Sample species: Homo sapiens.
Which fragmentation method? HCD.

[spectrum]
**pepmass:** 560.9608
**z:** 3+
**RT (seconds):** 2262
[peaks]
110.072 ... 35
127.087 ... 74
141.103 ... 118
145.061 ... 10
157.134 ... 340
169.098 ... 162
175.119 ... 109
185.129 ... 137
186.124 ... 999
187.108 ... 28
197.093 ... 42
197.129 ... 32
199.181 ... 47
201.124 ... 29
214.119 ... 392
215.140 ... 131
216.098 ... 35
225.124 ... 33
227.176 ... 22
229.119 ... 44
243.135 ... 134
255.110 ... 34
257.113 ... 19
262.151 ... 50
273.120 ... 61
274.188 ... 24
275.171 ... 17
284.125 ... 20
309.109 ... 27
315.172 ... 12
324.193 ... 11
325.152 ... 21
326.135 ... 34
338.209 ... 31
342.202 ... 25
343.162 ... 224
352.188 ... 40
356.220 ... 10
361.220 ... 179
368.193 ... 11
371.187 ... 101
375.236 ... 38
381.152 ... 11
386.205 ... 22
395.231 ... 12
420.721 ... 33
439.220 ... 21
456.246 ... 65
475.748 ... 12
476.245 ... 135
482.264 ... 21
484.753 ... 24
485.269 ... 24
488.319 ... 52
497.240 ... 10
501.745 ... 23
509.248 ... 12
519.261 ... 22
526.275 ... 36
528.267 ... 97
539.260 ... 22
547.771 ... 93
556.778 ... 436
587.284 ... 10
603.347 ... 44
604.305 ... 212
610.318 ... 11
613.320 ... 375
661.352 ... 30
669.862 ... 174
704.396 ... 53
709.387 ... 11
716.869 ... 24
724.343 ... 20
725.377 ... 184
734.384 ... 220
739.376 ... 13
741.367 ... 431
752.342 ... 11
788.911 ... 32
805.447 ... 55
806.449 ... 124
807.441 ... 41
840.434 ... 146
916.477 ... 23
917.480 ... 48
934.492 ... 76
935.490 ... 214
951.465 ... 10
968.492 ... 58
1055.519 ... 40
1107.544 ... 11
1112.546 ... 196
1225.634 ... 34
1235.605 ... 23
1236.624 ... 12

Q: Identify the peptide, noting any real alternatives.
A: NVELLGSQVHQDSVR [99%]

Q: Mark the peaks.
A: 110.07 -> Imm-H | 145.06 -> int. GS | 169.10 -> int. SV-H2O | 175.12 -> y1 | 186.12 -> a2 | 187.11 -> int. SV | 197.09 -> b2-NH3 | 199.18 -> int. LL-CO | 201.12 -> int. VE-CO | 214.12 -> b2 | 215.14 -> int. EL-CO | 216.10 -> int. SQ | 225.12 -> int. EL-H2O | 227.18 -> int. LL | 229.12 -> int. VE | 243.14 -> int. EL | 255.11 -> int. GSQ-H2O | 273.12 -> int. GSQ | 274.19 -> y2 | 324.19 -> int. VEL-H2O | 325.15 -> b3-H2O | 326.14 -> b3-NH3 | 338.21 -> int. ELL-H2O | 342.20 -> int. VEL | 343.16 -> b3 | 356.22 -> int. ELL | 361.22 -> y3 | 371.19 -> y6++ | 381.15 -> int. HQD | 386.21 -> int. LGSQ | 420.72 -> y7++ | 439.22 -> b4-NH3 | 456.25 -> b4 | 475.75 -> y8-H2O++ | 476.25 -> y4 | 484.75 -> y8++ | 519.26 -> y9-H2O++ | 528.27 -> y9++ | 547.77 -> y10-H2O++ | 556.78 -> y10++ | 587.28 -> y5-NH3 | 604.31 -> y5 | 613.32 -> y11++ | 661.35 -> y12-NH3++ | 669.86 -> y12++ | 724.34 -> y6-NH3 | 725.38 -> y13-H2O++ | 734.38 -> y13++ | 741.37 -> y6 | 840.43 -> y7 | 951.47 -> y8-NH3 | 968.49 -> y8 | 1055.52 -> y9 | 1112.55 -> y10 | 1225.63 -> y11

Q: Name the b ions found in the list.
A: b2, b3 and b4.

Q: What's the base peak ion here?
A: That peak, m/z 186.124, is a2: the first 2 residues (NV), charge 1+, minus CO.